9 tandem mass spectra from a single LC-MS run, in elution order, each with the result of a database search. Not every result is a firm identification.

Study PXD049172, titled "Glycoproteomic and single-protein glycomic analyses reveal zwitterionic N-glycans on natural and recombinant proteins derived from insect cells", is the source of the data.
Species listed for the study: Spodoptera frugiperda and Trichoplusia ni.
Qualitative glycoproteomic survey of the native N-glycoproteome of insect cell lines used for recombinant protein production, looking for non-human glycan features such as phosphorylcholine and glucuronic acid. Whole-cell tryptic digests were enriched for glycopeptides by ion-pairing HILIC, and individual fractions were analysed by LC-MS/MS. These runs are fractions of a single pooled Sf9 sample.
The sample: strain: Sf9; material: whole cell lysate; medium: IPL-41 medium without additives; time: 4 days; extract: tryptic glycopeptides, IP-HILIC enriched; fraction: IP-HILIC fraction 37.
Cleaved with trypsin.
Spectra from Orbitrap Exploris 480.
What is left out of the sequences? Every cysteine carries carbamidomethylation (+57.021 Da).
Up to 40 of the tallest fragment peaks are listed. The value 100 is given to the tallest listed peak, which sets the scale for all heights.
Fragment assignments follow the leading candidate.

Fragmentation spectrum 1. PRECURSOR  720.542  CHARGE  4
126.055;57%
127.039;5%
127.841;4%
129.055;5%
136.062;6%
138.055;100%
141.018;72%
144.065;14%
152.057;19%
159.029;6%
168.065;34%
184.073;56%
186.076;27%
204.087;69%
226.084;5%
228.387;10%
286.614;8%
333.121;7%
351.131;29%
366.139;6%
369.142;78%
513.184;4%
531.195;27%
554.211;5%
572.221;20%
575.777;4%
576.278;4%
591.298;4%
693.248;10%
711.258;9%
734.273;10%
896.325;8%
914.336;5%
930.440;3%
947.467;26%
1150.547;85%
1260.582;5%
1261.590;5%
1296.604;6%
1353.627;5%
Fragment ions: nothing assigned
Proposed peptides: no reliable match

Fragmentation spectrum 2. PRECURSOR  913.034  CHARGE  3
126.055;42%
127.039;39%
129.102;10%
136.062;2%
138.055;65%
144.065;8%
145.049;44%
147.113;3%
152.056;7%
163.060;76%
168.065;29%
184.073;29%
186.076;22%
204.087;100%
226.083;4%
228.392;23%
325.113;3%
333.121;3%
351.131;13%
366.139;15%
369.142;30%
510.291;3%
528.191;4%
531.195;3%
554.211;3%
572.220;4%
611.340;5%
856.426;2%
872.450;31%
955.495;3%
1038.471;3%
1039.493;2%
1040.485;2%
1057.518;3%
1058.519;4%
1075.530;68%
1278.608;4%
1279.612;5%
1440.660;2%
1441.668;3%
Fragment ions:
147.113	y1
510.291	y4
611.340	y5
129.102	y1-H2O
138.055	oxonium HexNAc fragment
144.065	oxonium HexNAc fragment
168.065	oxonium HexNAc-2H2O
186.076	oxonium HexNAc-H2O
204.087	oxonium HexNAc
366.139	oxonium HexHexNAc
528.191	oxonium Hex2HexNAc
872.450	Y0
1075.530	Y1
1278.608	Y2
1440.660	Y3
1279.612	Y2 M+1
1441.668	Y3 M+1
Proposed peptides:
1) N(+1864.63)FTYTVK	highly likely, 90%
Modifications: an N-glycan of composition HexNAc2Hex9 on N1
Intensity explained: 52%
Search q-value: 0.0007

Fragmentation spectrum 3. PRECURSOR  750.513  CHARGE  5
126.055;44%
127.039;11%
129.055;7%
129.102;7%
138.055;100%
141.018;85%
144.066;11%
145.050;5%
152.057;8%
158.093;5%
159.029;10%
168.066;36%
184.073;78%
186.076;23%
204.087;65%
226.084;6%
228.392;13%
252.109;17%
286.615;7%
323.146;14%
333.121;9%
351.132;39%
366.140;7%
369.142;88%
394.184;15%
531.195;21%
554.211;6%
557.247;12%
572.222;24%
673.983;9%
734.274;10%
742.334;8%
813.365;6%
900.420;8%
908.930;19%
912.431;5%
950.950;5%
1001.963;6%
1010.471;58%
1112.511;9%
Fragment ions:
252.109	b3
323.146	b4
394.184	b5
557.247	b6
742.334	b8
813.365	b9
912.431	b10
129.102	y1-H2O
138.055	oxonium HexNAc fragment
144.066	oxonium HexNAc fragment
168.066	oxonium HexNAc-2H2O
186.076	oxonium HexNAc-H2O
204.087	oxonium HexNAc
366.140	oxonium HexHexNAc
673.983	Y1+++
908.930	Y0++
1010.471	Y1++
Proposed peptides:
1) GGHAAYGQAVNYHMVNK plus an N-glycan near 1931 Da; its composition is open, taking the precursor as the M+1 isotope peak	highly likely, 90%

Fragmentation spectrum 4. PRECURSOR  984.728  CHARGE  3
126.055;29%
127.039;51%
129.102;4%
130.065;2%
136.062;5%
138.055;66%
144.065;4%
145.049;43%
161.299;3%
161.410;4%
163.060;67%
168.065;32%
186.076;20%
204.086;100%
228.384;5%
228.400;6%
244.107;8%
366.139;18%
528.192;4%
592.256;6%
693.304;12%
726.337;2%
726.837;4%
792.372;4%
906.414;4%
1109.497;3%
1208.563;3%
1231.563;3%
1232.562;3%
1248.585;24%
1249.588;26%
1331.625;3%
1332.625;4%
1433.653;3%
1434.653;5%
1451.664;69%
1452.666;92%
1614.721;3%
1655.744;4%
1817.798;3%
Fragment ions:
592.256	y5
693.304	y6
792.372	y7
906.414	y8
244.107	b2
129.102	y1-H2O
138.055	oxonium HexNAc fragment
144.065	oxonium HexNAc fragment
168.065	oxonium HexNAc-2H2O
186.076	oxonium HexNAc-H2O
204.086	oxonium HexNAc
366.139	oxonium HexHexNAc
528.192	oxonium Hex2HexNAc
726.337	Y1++
1248.585	Y0
1451.664	Y1
726.837	Y1++ M+1
1249.588	Y0 M+1
1452.666	Y1 M+1
Proposed peptides:
1) GWVN(+1702.58)VTSNDEK selected as M+1	highly likely, 90%
Modifications: an N-glycan of composition HexNAc2Hex8 on N4
Intensity explained: 66%
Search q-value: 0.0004

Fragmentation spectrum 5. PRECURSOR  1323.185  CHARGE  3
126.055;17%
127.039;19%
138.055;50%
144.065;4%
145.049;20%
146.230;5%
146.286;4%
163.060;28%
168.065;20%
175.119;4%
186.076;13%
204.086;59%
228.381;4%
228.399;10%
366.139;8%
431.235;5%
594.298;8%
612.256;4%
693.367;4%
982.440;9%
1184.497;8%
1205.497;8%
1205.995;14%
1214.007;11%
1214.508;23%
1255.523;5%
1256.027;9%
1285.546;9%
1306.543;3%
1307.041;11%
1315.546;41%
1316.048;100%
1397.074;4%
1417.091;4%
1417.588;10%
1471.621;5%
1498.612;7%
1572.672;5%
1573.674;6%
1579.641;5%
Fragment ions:
175.119	y1
431.235	y3
594.298	y4
693.367	y5
982.440	y7
1184.497	y9
1285.546	y10
1471.621	y11
1572.672	y12
612.256	b5
138.055	oxonium HexNAc fragment
144.065	oxonium HexNAc fragment
168.065	oxonium HexNAc-2H2O
186.076	oxonium HexNAc-H2O
204.086	oxonium HexNAc
366.139	oxonium HexHexNAc
1214.007	Y0++
1315.546	Y1++
1417.091	Y2++
1214.508	Y0++ M+1
1316.048	Y1++ M+1
1417.588	Y2++ M+1
1573.674	y12 M+1
Proposed peptides:
1) VCTNHN(+1540.53)ETWTSDCEVYQQR	highly likely, 90%
Modifications: an N-glycan of composition HexNAc2Hex7 on N6
Intensity explained: 70%
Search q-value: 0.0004

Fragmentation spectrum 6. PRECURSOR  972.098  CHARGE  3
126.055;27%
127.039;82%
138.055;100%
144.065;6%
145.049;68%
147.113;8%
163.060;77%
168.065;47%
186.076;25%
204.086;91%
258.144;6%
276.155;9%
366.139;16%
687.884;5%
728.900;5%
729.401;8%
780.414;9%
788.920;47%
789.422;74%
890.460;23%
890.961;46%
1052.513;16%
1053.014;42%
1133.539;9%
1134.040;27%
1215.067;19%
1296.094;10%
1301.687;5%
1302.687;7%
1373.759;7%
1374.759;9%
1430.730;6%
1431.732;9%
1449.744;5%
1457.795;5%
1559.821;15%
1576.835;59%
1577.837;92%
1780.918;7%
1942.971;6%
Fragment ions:
147.113	y1
276.155	y2
258.144	y2-H2O
138.055	oxonium HexNAc fragment
144.065	oxonium HexNAc fragment
168.065	oxonium HexNAc-2H2O
186.076	oxonium HexNAc-H2O
204.086	oxonium HexNAc
366.139	oxonium HexHexNAc
788.920	Y1++
890.460	Y2++
1052.513	Y4++
1133.539	Y5++
1373.759	Y0
1576.835	Y1
789.422	Y1++ M+1
890.961	Y2++ M+1
1374.759	Y0 M+1
1577.837	Y1 M+1
Proposed peptides:
1) QRIQN(+1540.53)LTMIEK	highly likely, 90%
Modifications: an N-glycan of composition HexNAc2Hex7 on N5
Intensity explained: 61%
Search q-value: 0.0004

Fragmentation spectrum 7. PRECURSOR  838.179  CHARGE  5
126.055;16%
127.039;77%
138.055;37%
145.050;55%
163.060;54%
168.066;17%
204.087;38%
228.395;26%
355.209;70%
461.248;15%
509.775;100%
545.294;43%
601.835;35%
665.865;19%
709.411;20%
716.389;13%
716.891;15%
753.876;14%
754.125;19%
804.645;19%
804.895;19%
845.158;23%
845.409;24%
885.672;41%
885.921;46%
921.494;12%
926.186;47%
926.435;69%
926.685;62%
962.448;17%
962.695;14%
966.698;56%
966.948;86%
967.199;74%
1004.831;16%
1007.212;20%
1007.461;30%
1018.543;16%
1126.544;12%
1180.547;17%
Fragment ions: nothing assigned
Proposed peptides: unknown

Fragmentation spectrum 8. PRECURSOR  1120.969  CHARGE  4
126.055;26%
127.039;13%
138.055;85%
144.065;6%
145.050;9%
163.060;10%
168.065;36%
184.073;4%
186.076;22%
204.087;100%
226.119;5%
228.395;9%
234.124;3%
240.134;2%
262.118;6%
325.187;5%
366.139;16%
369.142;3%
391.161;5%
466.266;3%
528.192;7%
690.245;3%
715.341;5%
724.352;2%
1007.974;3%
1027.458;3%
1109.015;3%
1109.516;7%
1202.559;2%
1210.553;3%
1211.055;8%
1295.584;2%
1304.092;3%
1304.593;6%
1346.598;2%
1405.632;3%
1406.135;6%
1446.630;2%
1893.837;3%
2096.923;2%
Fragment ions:
466.266	y4
724.352	y6
1027.458	y9
262.118	b2
391.161	b3
715.341	b6
234.124	a2
138.055	oxonium HexNAc fragment
144.065	oxonium HexNAc fragment
168.065	oxonium HexNAc-2H2O
186.076	oxonium HexNAc-H2O
204.087	oxonium HexNAc
366.139	oxonium HexHexNAc
528.192	oxonium Hex2HexNAc
1202.559	Y0++
1304.092	Y1++
226.119	internal PQ
325.187	internal PQV
1304.593	Y1++ M+1
Proposed peptides:
1) NFEPQVGLNYTNSTDEEGYVK carrying about 2077 Da of N-glycan of unsettled composition	highly likely, 90%

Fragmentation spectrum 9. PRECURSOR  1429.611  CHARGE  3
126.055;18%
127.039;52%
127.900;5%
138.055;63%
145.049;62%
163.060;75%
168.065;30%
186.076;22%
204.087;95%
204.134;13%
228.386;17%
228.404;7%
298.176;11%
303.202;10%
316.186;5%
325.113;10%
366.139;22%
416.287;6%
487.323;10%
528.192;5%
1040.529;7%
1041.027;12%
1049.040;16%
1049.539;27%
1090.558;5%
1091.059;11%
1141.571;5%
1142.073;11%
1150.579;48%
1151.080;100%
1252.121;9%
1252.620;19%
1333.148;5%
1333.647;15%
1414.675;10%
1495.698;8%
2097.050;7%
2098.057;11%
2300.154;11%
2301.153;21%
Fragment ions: nothing assigned
Proposed peptides: unknown